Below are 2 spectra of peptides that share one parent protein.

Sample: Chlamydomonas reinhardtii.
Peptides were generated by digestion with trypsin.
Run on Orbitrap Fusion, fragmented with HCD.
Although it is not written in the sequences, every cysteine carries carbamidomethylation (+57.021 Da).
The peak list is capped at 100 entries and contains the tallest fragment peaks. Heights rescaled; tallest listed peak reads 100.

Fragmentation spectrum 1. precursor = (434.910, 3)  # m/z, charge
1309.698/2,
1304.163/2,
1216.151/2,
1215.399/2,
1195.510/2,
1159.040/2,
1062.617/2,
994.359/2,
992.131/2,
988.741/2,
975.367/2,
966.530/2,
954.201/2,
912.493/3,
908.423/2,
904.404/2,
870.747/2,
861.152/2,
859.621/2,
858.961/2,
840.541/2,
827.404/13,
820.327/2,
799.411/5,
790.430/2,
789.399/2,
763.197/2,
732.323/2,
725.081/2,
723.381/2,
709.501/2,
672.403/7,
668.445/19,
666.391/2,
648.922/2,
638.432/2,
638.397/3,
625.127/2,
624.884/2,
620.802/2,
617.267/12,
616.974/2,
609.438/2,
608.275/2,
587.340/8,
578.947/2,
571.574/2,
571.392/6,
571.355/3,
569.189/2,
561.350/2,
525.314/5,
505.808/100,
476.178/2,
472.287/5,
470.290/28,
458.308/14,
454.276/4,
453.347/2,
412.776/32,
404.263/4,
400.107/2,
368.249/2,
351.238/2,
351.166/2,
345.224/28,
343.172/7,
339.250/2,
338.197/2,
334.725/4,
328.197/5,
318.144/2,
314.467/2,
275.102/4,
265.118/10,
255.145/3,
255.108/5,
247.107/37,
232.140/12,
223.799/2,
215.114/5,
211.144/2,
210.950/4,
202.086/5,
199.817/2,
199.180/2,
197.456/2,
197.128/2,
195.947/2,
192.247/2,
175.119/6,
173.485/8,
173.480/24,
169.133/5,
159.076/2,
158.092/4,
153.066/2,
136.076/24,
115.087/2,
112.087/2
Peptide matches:
* EYADRPLLLGR 99%
Explained peaks: 175.12 -> y1, 232.14 -> y2, 345.22 -> y3, 458.31 -> y4, 571.39 -> y5, 668.45 -> y6, 334.73 -> y6++, 412.78 -> y7++, 470.29 -> y8++, 505.81 -> y9++, 587.34 -> y10++, 318.14 -> b5++, 158.09 -> y1-NH3, 215.11 -> y2-NH3, 328.20 -> y3-NH3, 404.26 -> y7-NH3++, 275.10 -> b2-H2O, 617.27 -> b5-H2O, 827.40 -> b7-H2O, 265.12 -> a2, 211.14 -> internal PL, 343.17 -> internal ADR, 112.09 -> imm. R-NH3, 136.08 -> imm. Y

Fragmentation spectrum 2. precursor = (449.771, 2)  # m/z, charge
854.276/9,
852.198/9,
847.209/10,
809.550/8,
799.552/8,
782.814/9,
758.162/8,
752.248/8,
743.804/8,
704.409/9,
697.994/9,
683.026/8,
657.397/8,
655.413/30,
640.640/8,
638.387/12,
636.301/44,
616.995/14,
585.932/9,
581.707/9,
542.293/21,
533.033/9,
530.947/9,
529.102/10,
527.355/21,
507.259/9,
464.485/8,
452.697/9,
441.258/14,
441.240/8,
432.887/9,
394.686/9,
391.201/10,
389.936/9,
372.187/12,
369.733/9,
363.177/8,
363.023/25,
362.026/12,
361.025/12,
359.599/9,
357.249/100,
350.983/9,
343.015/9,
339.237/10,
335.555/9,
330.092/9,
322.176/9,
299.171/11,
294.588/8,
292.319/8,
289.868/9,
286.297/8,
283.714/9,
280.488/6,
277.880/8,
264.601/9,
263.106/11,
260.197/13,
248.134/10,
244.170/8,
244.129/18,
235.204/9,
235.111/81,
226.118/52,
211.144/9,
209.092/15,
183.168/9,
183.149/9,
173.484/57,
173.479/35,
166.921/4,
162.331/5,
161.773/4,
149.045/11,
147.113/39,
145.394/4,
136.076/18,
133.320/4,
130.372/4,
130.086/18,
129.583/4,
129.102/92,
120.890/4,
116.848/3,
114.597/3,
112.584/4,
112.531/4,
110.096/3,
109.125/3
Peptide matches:
* DKQAVPLK 99%
Explained peaks: 147.11 -> y1, 260.20 -> y2, 357.25 -> y3, 527.36 -> y5, 655.41 -> y6, 244.13 -> b2, 372.19 -> b3, 542.29 -> b5, 129.10 -> y1-H2O, 130.09 -> y1-NH3, 339.24 -> y3-H2O, 638.39 -> y6-NH3, 226.12 -> b2-H2O, 441.26 -> precursor-NH3++, 299.17 -> internal QAV

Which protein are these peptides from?
peptidylprolyl isomerase (CHLRE_03g189800v5, A8IRU6).

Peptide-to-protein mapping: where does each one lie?
DKQAVPLK (175-182), EYADRPLLLGR (208-218).

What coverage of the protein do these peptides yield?
Sequence coverage is 5% (19 of 413 residues).